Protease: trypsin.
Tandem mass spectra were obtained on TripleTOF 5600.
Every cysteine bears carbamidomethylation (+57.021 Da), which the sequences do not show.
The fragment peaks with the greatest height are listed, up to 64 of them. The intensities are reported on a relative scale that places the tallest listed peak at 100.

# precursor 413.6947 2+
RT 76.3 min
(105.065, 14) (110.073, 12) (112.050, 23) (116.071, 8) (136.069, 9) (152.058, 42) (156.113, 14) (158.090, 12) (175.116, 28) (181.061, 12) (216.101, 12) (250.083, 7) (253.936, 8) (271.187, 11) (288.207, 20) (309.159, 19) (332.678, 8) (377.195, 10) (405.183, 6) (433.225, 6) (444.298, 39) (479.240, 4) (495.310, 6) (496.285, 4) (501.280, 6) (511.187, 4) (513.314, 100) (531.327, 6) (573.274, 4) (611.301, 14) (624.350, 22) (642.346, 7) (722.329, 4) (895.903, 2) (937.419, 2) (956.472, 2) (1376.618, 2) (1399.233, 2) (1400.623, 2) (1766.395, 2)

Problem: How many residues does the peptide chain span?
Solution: 7 amino acid residues.

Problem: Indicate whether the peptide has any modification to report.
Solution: Yes, modified as follows: phosphorylation on S3.

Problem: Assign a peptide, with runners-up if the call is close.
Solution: SQS[Phospho]GVLR [98%]

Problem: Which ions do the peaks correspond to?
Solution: b2 at 216.101; y2 at 288.207; prec-NH3++ at 405.183; y4 at 444.298; y5-H3PO4 at 513.314; y5 at 611.301; y6-NH3 at 722.329